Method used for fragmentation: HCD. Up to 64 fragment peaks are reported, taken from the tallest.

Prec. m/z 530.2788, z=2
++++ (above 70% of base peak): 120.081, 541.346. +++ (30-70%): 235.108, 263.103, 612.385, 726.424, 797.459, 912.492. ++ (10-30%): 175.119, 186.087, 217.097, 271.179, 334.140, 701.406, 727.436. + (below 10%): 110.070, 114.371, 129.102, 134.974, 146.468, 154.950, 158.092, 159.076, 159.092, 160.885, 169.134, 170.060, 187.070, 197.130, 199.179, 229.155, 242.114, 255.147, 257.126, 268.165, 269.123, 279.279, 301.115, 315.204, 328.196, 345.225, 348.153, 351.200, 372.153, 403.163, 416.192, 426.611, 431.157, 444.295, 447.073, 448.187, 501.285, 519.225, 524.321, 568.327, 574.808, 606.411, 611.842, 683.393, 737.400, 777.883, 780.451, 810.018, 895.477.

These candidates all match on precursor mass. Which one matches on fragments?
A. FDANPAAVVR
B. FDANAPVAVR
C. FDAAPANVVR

Answer B: FDANAPVAVR.

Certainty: probable, 90%
Peak identities: 120.081 imm. F; 158.092 y1-NH3; 159.076 internal-DA-CO; 169.134 internal-PV-CO; 175.119 y1; 186.087 internal-AN; 187.070 internal-DA; 197.130 internal-PV; 235.108 a2; 257.126 internal-ANA; 263.103 b2; 268.165 internal-APV; 271.179 y5++; 301.115 internal-DAN; 328.196 y3-NH3; 334.140 b3; 345.225 y3; 372.153 internal-DANA; 431.157 b4-NH3; 444.295 y4; 448.187 b4; 519.225 b5; 524.321 y5-NH3; 541.346 y5; 612.385 y6; 726.424 y7; 780.451 y8-NH3; 797.459 y8; 895.477 y9-NH3; 912.492 y9